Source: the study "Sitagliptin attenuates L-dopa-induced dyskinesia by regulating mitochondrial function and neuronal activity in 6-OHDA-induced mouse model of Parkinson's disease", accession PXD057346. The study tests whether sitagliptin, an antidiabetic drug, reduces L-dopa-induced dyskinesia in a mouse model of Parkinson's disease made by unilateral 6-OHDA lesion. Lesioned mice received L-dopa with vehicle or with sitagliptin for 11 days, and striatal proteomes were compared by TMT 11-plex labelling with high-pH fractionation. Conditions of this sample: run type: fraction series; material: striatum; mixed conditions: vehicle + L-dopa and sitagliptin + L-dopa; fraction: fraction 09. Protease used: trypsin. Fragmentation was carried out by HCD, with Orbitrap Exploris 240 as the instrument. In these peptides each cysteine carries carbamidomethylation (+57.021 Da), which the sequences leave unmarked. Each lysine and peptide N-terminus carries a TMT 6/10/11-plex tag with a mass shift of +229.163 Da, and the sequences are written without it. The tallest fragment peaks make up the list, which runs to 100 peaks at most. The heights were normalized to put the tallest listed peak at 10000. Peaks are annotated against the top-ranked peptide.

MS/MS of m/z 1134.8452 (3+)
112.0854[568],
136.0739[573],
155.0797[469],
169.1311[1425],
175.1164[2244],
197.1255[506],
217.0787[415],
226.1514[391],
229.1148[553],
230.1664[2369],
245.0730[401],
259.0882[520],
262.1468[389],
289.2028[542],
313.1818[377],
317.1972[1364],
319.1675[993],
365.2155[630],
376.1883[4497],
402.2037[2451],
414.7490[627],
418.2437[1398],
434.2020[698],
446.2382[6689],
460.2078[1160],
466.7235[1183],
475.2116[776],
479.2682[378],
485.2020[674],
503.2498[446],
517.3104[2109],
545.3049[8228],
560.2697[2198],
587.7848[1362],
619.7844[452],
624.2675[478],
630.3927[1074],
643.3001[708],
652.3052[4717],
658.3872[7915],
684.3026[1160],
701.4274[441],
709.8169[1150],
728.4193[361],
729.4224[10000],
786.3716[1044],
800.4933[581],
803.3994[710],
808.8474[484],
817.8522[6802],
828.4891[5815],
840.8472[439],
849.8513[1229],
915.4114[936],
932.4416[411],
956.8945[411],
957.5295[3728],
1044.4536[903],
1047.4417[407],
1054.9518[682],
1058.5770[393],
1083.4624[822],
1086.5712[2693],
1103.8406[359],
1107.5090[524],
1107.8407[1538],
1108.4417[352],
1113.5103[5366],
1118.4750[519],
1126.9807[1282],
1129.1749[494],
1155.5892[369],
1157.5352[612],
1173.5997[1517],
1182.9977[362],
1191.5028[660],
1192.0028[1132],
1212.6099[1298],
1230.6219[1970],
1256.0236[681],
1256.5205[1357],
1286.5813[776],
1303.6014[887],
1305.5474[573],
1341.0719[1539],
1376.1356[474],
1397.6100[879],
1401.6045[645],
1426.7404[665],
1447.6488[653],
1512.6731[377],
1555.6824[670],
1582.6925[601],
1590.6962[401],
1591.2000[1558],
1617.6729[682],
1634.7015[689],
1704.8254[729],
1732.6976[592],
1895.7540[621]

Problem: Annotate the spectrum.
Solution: {"175.12": "y1 +R", "262.15": "y2 +S", "319.17": "y3 +G", "624.27": "y6 +GTM[+15.9949]", "434.20": "y8(2+) +SR", "619.78": "y11(2+) +LEE", "684.30": "y12(2+) +E", "849.85": "y15(2+) +SED", "317.20": "b1 +S", "446.24": "b2 +E", "545.30": "b3 +V", "658.39": "b4 +I", "729.42": "b5 +A", "828.49": "b6 +V", "957.53": "b7 +E", "1086.57": "b8 +E", "1173.60": "b9 +S", "1230.62": "b10 +G", "1426.74": "b12 +PV", "1704.83": "b14 +YD", "402.20": "y4-CH4SO", "503.25": "y5-CH4SO", "560.27": "y6-CH4SO", "803.40": "y8-CH4SO", "932.44": "y9-CH4SO", "1108.44": "y10-NH3", "587.78": "y11-CH4SO(2+)", "1303.60": "y12-CH4SO", "652.31": "y12-CH4SO(2+)", "1634.70": "y15-CH4SO", "817.85": "y15-CH4SO(2+)", "840.85": "y15-H2O(2+)", "1155.59": "b9-H2O", "1212.61": "b10-H2O", "289.20": "a1", "418.24": "a2", "517.31": "a3", "630.39": "a4", "701.43": "a5", "800.49": "a6", "1058.58": "a8", "1113.51": "prec-CH4SO(3+)", "1129.17": "prec-NH3(3+)", "155.08": "internal-GP", "169.13": "internal-PV-CO", "197.13": "internal-PV", "217.08": "internal-ES", "229.11": "internal-EV", "245.07": "internal-ED", "259.09": "internal-EE", "475.21": "internal-PVYD", "112.09": "Imm-R-NH3", "136.07": "Imm-Y", "230.17": "whole tag"}

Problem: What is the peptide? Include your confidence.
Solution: SEVIAVEESGPVYDSEDELEESRGTM[+15.9949]GSR (prob. 99%)

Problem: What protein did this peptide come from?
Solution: Capping protein inhibiting regulator of actin like (Cracdl, E9Q3M9), residues 61 to 89.

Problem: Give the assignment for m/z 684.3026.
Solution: Ion y12(2+) is the peak at m/z 684.3026: the last 12 residues (ELEESRGTMGSR), charge 2+.

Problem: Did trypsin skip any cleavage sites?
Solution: The number of missed sites is 1: after R23.